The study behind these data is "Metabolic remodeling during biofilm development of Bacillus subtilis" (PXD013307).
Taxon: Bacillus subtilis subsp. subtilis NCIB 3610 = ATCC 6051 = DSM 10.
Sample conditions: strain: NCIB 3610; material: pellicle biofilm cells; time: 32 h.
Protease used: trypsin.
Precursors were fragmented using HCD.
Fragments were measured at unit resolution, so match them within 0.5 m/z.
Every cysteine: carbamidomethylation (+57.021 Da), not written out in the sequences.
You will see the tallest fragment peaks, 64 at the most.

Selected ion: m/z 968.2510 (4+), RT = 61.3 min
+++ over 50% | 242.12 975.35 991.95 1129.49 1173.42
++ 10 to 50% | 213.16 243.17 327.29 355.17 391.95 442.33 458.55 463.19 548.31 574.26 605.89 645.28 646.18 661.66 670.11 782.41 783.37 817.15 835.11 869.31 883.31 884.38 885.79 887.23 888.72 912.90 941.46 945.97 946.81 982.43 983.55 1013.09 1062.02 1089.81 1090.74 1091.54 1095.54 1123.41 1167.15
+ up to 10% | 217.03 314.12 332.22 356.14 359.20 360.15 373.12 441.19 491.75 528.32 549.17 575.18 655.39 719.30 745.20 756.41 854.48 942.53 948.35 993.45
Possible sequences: {"AAVIMDSFLSTATDRLPVPDTGSSVQDIVTHATNLAR": 0.99}
Modified residues: none | Calculated mass: 3868.9629 Da | Precursor mass error: +3.1 ppm | Explained intensity: 52% | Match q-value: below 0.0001 | Protein match: Uncharacterized HTH-type transcriptional regulator YdeS (ydeS, P96676) | Protein positions: 57-93 | Precursor neutral mass: 3868.975 Da
Fragment annotation: 242.12 b3, 314.12 y6-H2O^2+, 355.17 b4, 356.14 b4 M+1, 359.20 y3, 442.33 y8^2+, 491.75 y9^2+, 548.31 y10^2+, 574.26 y5, 605.89 y11^2+, 645.28 y6, 646.18 y6 M+1, 719.30 y13^2+, 782.41 y7, 783.37 y7 M+1, 835.11 y16^2+, 883.31 y8, 884.38 y8 M+1, 888.72 y25^3+, 945.97 y27^3+, 948.35 b9, 982.43 y9, 983.55 y9 M+1, 991.95 y19^2+, 993.45 b19^2+, 1090.74 y31^3+, 1095.54 y10, 1173.42 b23^2+